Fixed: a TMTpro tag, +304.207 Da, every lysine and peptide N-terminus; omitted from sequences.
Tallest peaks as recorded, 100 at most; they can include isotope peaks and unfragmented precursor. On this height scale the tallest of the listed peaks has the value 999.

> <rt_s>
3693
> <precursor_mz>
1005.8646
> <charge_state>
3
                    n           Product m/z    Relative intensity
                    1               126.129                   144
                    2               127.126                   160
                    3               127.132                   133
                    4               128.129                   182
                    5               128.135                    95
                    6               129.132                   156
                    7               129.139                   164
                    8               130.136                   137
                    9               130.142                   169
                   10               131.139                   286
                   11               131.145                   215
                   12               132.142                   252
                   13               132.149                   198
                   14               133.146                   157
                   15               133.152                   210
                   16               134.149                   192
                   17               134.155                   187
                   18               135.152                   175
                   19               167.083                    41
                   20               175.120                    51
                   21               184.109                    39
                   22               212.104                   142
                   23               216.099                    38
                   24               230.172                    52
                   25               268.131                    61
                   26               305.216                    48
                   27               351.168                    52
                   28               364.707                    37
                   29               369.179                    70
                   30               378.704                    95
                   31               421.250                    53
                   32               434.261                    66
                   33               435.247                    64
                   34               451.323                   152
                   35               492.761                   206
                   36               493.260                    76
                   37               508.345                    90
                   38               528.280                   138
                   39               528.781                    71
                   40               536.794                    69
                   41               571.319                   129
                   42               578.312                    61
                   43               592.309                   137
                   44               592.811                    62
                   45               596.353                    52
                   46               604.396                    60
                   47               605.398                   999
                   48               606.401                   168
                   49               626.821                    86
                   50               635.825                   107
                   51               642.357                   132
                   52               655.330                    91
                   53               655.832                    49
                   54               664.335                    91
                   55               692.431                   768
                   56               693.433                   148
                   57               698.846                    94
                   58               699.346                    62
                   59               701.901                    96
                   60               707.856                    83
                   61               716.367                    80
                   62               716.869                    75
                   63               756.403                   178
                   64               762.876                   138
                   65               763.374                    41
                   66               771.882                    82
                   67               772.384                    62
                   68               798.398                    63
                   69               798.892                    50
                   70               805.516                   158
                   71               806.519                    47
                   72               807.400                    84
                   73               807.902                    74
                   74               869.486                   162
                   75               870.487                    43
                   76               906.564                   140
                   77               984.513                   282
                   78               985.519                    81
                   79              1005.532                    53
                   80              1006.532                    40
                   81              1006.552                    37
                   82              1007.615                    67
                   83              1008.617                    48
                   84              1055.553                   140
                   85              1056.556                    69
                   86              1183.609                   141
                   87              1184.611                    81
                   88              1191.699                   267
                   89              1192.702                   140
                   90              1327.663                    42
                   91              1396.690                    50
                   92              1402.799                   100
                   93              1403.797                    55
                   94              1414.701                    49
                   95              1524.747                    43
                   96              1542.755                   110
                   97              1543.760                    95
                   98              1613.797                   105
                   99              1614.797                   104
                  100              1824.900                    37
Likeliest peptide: EHANIDAQSGSQAPNPSTTISPGK
Probability correct: 99%
Chemical formula: C115[13C]14H209N33[15N]4O45
Calculated monoisotopic mass: 3014.5554 Da
Error: +5.5 ppm
Matched intensity: 92%
Observed mass: 3014.572 Da
Order not shown by the fragments: P14-N15, P16-S17
Ions assigned: 126.129: reporter, 127.126: reporter, 127.132: reporter, 128.129: reporter, 128.135: reporter, 129.132: reporter, 129.139: reporter, 130.136: reporter, 130.142: reporter, 131.139: reporter, 131.145: reporter, 132.142: reporter, 132.149: reporter, 133.146: reporter, 133.152: reporter, 134.149: reporter, 134.155: reporter, 135.152: reporter, 184.109: int. PN-CO, 212.104: int. PN, 216.099: int. QS, 305.216: cleaved tag, 378.704: b4++, 434.261: b1, 435.247: b5++, 451.323: y1, 492.761: b6++, 493.260: b6++ isotope, 508.345: y2, 528.280: b7++, 528.781: b7++ isotope, 571.319: b2, 592.309: b8++, 592.811: b8++ isotope, 596.353: y9++, 605.398: y3, 606.401: y3 isotope, 626.821: b9-H2O++, 635.825: b9++, 642.357: b3, 655.330: b10-H2O++, 655.832: b10-H2O++ isotope, 664.335: b10++, 692.431: y4, 693.433: y4 isotope, 698.846: b11-H2O++, 699.346: b11-H2O++ isotope, 701.901: y11++, 707.856: b11++, 756.403: b4, 762.876: b12-H2O++, 763.374: b12-H2O++ isotope, 771.882: b12++, 772.384: b12++ isotope, 798.398: b13-H2O++, 805.516: y5, 806.519: y5 isotope, 807.400: b13++, 807.902: b13++ isotope, 869.486: b5, 870.487: b5 isotope, 906.564: y6, 984.513: b6, 985.519: b6 isotope, 1007.615: y7, 1008.617: y7 isotope, 1055.553: b7, 1056.556: b7 isotope, 1183.609: b8, 1184.611: b8 isotope, 1191.699: y9, 1192.702: y9 isotope, 1327.663: b10, 1396.690: b11-H2O, 1402.799: y11, 1403.797: y11 isotope, 1414.701: b11, 1524.747: b12-H2O, 1542.755: b12, 1543.760: b12 isotope, 1613.797: b13, 1614.797: b13 isotope, 1824.900: b15

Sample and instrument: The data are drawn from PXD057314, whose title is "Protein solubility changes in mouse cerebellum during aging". Organism of origin: Mus musculus. The study examines how protein solubility in mouse cerebellum changes with age, profiling soluble and insoluble (insolubilome) tissue fractions. Samples were pooled in one 18-plex TMT set, and each run is one basic pH reverse phase fraction of that pooled mix. Sample details: run type: fraction series; material: cerebellum; fraction: 54. Peptides were generated by digestion with trypsin. Spectra were acquired by HCD fragmentation; the instrument was Orbitrap Exploris 480.